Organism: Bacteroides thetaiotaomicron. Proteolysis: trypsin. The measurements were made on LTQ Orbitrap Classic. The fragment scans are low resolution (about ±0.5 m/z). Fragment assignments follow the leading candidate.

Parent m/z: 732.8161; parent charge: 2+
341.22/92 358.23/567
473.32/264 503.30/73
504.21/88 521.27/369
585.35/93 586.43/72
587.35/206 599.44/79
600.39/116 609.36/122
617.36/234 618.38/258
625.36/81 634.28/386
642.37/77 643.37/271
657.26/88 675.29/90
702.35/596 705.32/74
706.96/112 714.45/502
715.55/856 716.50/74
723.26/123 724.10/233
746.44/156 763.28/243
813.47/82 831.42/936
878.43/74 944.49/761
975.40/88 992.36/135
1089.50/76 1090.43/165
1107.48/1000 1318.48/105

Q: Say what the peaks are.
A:
* 473.32 = y4
* 587.35 = y5 +N
* 702.35 = y6 +D
* 831.42 = y7 +E
* 944.49 = y8 +L
* 618.38 = y10(2+) +QY
* 675.29 = y11(2+) +N
* 521.27 = b4
* 634.28 = b5 +L
* 763.28 = b6 +E
* 878.43 = b7 +D
* 992.36 = b8 +N
* 1318.48 = b11 +DPN
* 813.47 = y7-H2O
* 609.36 = y10-H2O(2+)
* 503.30 = b4-H2O
* 504.21 = b4-NH3
* 617.36 = b5-NH3
* 746.44 = b6-NH3
* 975.40 = b8-NH3
* 1090.43 = b9-NH3
* 341.22 = b3-NH3 or y3-NH3
* 358.23 = y3 or b3
* 1107.48 = y9 or b9
* 724.10 = p-H2O(2+)

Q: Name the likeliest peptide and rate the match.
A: DNQYLEDNDPNK (99%)

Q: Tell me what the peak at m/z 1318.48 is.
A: mz=1318.48; ion=b11; description=the first 11 residues (DNQYLEDNDPN), charge 1+

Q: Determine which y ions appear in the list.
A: y4, y5, y6, y7, y8, y10 and y11.

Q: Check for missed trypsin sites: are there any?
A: Zero.